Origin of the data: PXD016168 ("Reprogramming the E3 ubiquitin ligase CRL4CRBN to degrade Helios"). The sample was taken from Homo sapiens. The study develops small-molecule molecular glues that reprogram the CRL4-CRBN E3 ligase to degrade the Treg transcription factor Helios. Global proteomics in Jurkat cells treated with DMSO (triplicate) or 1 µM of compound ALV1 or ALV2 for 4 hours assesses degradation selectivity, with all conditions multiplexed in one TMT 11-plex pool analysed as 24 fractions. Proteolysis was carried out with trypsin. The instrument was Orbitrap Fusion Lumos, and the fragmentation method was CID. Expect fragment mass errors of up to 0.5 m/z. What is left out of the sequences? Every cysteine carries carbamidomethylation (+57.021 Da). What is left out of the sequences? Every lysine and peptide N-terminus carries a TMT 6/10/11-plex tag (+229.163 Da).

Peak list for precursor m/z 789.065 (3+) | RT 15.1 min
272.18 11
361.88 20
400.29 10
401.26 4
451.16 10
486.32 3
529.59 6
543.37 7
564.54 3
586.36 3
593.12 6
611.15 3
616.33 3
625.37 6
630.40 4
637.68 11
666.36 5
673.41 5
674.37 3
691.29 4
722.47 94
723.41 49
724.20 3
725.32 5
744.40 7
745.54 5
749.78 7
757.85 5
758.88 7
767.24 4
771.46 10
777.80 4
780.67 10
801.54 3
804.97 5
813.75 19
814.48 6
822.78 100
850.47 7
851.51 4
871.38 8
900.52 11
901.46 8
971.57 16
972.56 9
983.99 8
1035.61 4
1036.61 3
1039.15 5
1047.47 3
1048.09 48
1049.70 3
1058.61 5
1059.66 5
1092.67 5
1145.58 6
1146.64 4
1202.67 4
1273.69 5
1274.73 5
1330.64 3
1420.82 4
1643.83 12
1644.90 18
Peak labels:
  272.18 y2+
  361.88 y6++
  400.29 y3+
  543.37 b5+
  625.37 y5+
  630.40 b6+
  637.68 b15++
  722.47 y6+
  723.41 y6+ M+1
  744.40 b8+
  801.54 b9+
  813.75 b19-H2O++
  822.78 b19++
  850.47 y7+
  851.51 y7+ M+1
  900.52 b10+
  901.46 b10+ M+1
  971.57 b11+
  972.56 b11+ M+1
  1035.61 y9+
  1047.47 b23++
  1058.61 b12+
  1092.67 y10+
  1202.67 b14+
  1273.69 b15+
  1330.64 b16+
  1643.83 b19+
Candidate: GGGAASGGGVASSGAGGQQPPQQPR
Confidence: secure
Next best: none in contention
Chemical formula: C93[13C]4H158N33[15N]O35
Theoretical neutral mass: 2364.1733 Da
Bond coverage: 15 of 24
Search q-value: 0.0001
Precursor neutral mass: 2364.173 Da
Residues whose order the peaks leave open: G1-A5, S13-G14, G17-Q18, P21-Q22, P24-R25